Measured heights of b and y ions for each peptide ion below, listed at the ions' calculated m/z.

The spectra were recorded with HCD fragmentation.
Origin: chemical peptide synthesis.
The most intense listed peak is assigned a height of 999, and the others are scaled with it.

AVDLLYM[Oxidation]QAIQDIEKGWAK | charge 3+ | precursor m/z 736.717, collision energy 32
(147.113 203) (y1)
(171.113 473) (b2)
(218.150 166) (y2)
(286.140 999) (b3)
(399.224 230) (b4)
(461.251 215) (y4)
(512.308 100) (b5)
(589.346 218) (y5)
(693.872 102) (y12++)
(718.388 189) (y6)
(767.390 306) (y13++)
(831.472 179) (y7)
(848.922 407) (y14++)
(874.450 94) (b15++)
(905.464 239) (y15++)
(946.499 293) (y8)
(1019.519 213) (y17++)
(1074.558 435) (y9)
(1187.642 231) (y10)
(1258.679 218) (y11)
(1386.738 75) (y12)

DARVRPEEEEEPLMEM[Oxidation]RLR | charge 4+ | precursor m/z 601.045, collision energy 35
(175.119 381) (y1)
(187.071 63) (b2)
(222.656 48) (y3++)
(288.203 91) (y2)
(296.173 233) (y4++)
(299.675 141) (b5++)
(343.172 73) (b3)
(354.525 20) (y8+++)
(412.722 95) (b7++)
(426.215 21) (y6++)
(442.241 28) (b4)
(444.304 13) (y3)
(447.541 11) (b11+++)
(477.244 91) (b8++)
(482.757 22) (y7++)
(531.283 253) (y8++)
(541.765 158) (b9++)
(595.805 56) (y9++)
(598.342 21) (b5)
(606.286 393) (b10++)
(653.980 17) (y15+++)
(660.326 72) (y10++)
(670.807 999) (b11++)
(687.003 59) (y16+++)
(705.326 57) (b17+++)
(719.334 120) (b12++)
(724.847 42) (y11++)
(739.037 17) (y17+++)
(743.021 47) (b18+++)
(775.876 219) (b13++)
(789.369 47) (y12++)
(841.396 59) (b14++)
(902.416 28) (y14++)
(905.917 102) (b15++)

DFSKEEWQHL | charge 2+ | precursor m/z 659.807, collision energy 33
(132.102 25) (y1)
(263.103 254) (b2)
(269.161 999) (y2)
(350.135 57) (b3)
(397.219 70) (y3)
(461.701 8) (b7++)
(478.230 28) (b4)
(485.243 136) (y7++)
(528.759 165) (y8++)
(583.299 131) (y4)
(594.259 70) (b9++)
(602.293 89) (y9++)
(607.272 116) (b5)
(712.341 116) (y5)
(736.315 128) (b6)
(841.384 220) (y6)
(922.394 57) (b7)
(969.479 98) (y7)
(1050.453 94) (b8)
(1056.511 147) (y8)
(1187.512 9) (b9)

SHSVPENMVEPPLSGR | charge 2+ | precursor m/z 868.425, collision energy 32
(175.119 49) (y1)
(225.098 690) (b2)
(312.130 462) (b3)
(411.199 176) (b4)
(626.362 515) (y6)
(663.330 50) (y12++)
(712.864 27) (y13++)
(755.405 79) (y7)
(854.473 48) (y8)
(985.514 36) (y9)
(1099.556 53) (y10)
(1110.488 49) (b10)
(1228.599 56) (y11)
(1325.652 999) (y12)
(1424.720 42) (y13)
(1511.752 155) (y14)

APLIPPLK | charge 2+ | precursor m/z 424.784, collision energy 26
(147.113 119) (y1)
(169.097 195) (b2)
(260.197 12) (y2)
(282.181 169) (b3)
(284.197 21) (y5++)
(357.250 32) (y3)
(389.265 999) (y7++)
(395.265 78) (b4)
(454.302 668) (y4)
(567.386 183) (y5)
(680.471 270) (y6)
(702.455 17) (b7)
(777.523 53) (y7)